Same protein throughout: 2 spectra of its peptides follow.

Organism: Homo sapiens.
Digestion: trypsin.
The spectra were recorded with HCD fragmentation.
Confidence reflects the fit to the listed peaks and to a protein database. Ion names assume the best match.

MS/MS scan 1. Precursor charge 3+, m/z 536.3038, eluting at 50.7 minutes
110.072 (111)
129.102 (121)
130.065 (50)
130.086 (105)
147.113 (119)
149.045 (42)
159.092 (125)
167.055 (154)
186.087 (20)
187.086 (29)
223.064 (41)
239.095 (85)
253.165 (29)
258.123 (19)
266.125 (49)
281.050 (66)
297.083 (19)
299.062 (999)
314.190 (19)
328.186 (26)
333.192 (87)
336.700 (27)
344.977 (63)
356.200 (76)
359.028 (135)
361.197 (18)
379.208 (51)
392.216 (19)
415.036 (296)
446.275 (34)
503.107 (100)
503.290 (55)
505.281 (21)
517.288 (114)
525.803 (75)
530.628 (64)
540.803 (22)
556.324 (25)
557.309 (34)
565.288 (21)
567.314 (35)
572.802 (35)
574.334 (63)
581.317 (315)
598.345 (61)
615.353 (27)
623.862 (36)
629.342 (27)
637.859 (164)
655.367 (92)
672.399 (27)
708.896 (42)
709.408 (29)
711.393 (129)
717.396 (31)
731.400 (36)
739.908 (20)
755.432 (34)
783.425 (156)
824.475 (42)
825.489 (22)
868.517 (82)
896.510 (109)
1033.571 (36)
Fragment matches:
110.072	immonium H
129.102	y1-H2O+
130.086	y1-NH3+
147.113	y1+
159.092	immonium W
186.087	int. GQ
253.165	b2-NH3+
258.123	int. AW
266.125	int. HQ
328.186	b6++
333.192	y2+
356.200	y5++
379.208	int. QLH
392.216	b7++
446.275	y3+
505.281	y8++
517.288	b9++
530.628	p-NH3+++
540.803	y9++
556.324	y4-H2O+
557.309	y4-NH3+
565.288	int. HQLW
572.802	b10-NH3++
574.334	y4+
581.317	b10++
598.345	b5+
629.342	b11-NH3++
637.859	b11++
655.367	b6+
711.393	y5+
755.432	a7+
783.425	b7+
824.475	y6+
868.517	a8+
896.510	b8+
1033.571	b9+
Proposed peptide: LRAWAGQLHQLWK (prob. 0.99)

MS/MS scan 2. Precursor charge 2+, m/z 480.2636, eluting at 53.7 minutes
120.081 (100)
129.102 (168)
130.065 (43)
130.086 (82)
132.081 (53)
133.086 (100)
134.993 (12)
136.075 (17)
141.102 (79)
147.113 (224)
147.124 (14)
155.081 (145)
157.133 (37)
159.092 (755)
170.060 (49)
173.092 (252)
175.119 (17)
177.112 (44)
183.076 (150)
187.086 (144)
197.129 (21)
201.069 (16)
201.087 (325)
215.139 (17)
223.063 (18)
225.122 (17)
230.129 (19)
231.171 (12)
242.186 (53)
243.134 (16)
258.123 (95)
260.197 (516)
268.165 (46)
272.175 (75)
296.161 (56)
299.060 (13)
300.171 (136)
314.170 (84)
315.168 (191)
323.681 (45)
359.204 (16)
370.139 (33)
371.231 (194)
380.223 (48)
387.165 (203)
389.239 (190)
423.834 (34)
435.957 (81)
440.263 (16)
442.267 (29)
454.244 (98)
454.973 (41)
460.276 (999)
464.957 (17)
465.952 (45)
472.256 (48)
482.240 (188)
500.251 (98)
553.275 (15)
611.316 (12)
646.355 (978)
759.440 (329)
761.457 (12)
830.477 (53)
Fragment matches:
129.102	y1-H2O+
130.086	y1-NH3+
147.113	y1+
159.092	immonium W
173.092	a2+
183.076	b2-H2O+
201.087	b2+
215.139	int. EL-CO
225.122	int. EL-H2O
230.129	int. WA-CO
242.186	y2-H2O+
243.134	int. EL
258.123	int. WA
260.197	y2+
272.175	int. LW-CO
296.161	b3-H2O+
300.171	int. LW
314.170	b3+
315.168	y5-NH3++
323.681	y5++
371.231	y3-H2O+
380.223	y6++
387.165	int. WAE
389.239	y3+
442.267	y4-H2O+
460.276	y4+
472.256	a4+
482.240	b4-H2O+
500.251	b4+
553.275	b5-H2O+
646.355	y5+
759.440	y6+
830.477	y7+
Proposed peptide: EALWAELK (prob. 0.99)

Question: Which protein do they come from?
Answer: Trehalase (TREH, O43280).

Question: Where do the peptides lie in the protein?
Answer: LRAWAGQLHQLWK (124-136), EALWAELK (306-313).

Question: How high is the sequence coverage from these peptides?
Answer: Covered residues: 21/583 (4%).